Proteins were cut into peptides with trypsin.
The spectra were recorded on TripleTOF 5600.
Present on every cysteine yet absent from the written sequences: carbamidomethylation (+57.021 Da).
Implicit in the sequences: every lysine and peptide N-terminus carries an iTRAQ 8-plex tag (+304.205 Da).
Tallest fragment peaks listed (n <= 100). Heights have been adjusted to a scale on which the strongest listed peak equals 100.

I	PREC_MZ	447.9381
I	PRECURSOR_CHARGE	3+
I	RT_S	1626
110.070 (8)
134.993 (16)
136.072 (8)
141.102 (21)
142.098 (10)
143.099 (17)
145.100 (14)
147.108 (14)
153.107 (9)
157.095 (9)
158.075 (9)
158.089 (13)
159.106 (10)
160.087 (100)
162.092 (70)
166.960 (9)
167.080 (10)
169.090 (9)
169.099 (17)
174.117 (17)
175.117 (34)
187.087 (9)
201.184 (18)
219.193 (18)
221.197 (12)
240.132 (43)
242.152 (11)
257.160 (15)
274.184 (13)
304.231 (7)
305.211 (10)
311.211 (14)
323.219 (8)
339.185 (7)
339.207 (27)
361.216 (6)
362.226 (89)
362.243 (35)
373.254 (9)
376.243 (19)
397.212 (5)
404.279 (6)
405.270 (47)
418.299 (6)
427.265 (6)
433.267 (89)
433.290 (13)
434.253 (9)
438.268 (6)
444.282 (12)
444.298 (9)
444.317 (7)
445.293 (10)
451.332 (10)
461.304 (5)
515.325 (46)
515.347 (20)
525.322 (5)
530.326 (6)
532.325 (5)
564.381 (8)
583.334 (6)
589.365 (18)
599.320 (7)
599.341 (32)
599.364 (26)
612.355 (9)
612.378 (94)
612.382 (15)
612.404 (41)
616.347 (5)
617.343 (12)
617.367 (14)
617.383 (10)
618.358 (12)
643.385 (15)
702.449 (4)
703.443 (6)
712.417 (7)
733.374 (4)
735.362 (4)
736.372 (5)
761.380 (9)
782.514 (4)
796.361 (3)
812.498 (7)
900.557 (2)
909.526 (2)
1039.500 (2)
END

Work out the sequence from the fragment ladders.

The uncharged mass of the precursor at m/z 447.9381 (3+) is 1340.792 Da.

y series, C-terminal residue first, counted from water plus a proton (19.018):
y1 175.117: +156.099 = R
y2 274.184: +99.067 = V
y3 373.254: +99.070 = V
y4 444.298: +71.044 = A
y5 515.325: +71.027 = A
y6 612.382: +97.057 = P
y8 812.498: +200.116 = a mass that would fit L/I + S, or T + V
Last y ion to whole peptide (MH+): 529.30 = a mass that would fit P + Q, after taking off the terminal +304.21

Stepping through the b ions from the N-terminus, beginning from a proton (1.007):
b? 433.267: +432.260 = a mass that would fit Q, or A + G, after taking off the terminal +304.21
b? 530.326: +97.059 = P
b? 617.367: +87.041 = S

Across the two ladders, b 617.367 to the complement of y 612.382: 113.06 = L/I

Sequence with mass gaps: <gap 432.260>PSLPAAVVR. L is written for L/I.

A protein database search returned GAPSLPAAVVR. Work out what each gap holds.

[iTRAQ8plex]-GA weighs 432.264, for the gap of 432.260.
Peptide mass: 1340.808 Da (calculated).

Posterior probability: 0.99
Interpreted peaks:
mz,ion
175.117,y1
240.132,internal PAA
242.152,internal AAV
257.160,y2-NH3
274.184,y2
305.211,intact tag
373.254,y3
405.270,a2
427.265,y4-NH3
433.267,b2
438.268,internal PAAVV
444.298,y4
515.325,y5
530.326,b3
599.341,b4-H2O
612.382,y6
617.367,b4
712.417,b5-H2O
812.498,y8